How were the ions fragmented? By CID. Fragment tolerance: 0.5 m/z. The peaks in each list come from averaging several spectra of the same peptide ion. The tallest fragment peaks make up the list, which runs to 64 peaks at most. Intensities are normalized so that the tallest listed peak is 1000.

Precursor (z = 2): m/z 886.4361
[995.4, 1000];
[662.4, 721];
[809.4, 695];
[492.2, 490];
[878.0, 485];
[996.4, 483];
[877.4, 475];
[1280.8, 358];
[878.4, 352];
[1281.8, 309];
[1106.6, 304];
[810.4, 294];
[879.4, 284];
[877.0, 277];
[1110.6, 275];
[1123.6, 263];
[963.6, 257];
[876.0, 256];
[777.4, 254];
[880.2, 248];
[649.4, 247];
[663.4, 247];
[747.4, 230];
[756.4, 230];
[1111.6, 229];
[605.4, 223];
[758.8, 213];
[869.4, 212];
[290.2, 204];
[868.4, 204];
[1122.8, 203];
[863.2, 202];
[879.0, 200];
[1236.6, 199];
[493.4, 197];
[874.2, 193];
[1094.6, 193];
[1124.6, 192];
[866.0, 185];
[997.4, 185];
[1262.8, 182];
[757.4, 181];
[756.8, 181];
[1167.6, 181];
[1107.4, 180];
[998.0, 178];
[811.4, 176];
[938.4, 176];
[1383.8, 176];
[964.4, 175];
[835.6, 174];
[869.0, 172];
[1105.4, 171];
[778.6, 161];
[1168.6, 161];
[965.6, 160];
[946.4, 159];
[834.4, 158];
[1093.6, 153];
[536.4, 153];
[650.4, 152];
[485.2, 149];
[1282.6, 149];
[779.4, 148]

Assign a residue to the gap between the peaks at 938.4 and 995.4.
The spacing comes out at 57.0. That corresponds to glycine (G), residue mass 57.0.

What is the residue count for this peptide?
The peptide is 15 residues long.

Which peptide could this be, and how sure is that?
IFQFLQGEFGLSDDR (confidence 0.99)

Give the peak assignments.
290.2 y2 | 492.2 y4 | 493.4 y4 isotope | 536.4 b4 | 605.4 y5 | 649.4 b5 | 662.4 y6 | 663.4 y6 isotope | 756.4 y13++ | 777.4 b6 | 778.6 b6 isotope | 809.4 y7 | 810.4 y7 isotope | 834.4 b7 | 877.4 p-H2O++ | 938.4 y8 | 946.4 b8-NH3 | 963.6 b8 | 964.4 b8 isotope | 995.4 y9 | 996.4 y9 isotope | 1093.6 b9-NH3 | 1110.6 b9 | 1111.6 b9 isotope | 1123.6 y10 | 1124.6 y10 isotope | 1167.6 b10 | 1168.6 b10 isotope | 1236.6 y11 | 1262.8 b11-H2O | 1280.8 b11 | 1281.8 b11 isotope | 1383.8 y12

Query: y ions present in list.
y2, y4, y5, y6, y7, y8, y9, y10, y11, y12 and y13.

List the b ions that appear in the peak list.
b4, b5, b6, b7, b8, b9, b10 and b11.